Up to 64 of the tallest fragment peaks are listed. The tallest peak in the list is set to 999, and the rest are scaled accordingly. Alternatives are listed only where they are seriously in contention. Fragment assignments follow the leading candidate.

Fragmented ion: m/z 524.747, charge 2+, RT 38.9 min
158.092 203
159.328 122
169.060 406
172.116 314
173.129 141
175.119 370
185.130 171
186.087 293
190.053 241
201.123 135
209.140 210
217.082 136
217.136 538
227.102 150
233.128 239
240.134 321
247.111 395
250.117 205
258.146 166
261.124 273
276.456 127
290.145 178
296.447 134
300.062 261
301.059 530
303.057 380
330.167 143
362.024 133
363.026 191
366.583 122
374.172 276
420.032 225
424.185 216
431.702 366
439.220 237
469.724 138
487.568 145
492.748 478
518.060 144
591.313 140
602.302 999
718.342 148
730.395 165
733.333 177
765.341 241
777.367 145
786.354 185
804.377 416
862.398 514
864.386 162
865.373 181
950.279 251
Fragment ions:
y1-NH3+: 158.09
y1+: 175.12
b1+: 190.05
parent-CH4SO++: 492.75
y5+: 602.30
y6+: 730.40
First choice: [+42.0106]-M[+15.9949]EKPWSGR
Certainty: more likely than not, 75%
Runners-up: another sequence or form, less likely, 25%

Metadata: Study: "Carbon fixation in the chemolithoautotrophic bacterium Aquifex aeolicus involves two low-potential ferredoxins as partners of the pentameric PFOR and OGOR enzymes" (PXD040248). The sample derives from Aquifex aeolicus. Conditions of this sample: strain: VF5; material: cells; medium: SME mineral medium with thiosulfate under H2/CO2; time: late exponential phase; extract: total protein extract (5% SDS), S-Trap digestion. Protein cleavage by trypsin. These are HCD spectra acquired on Q Exactive.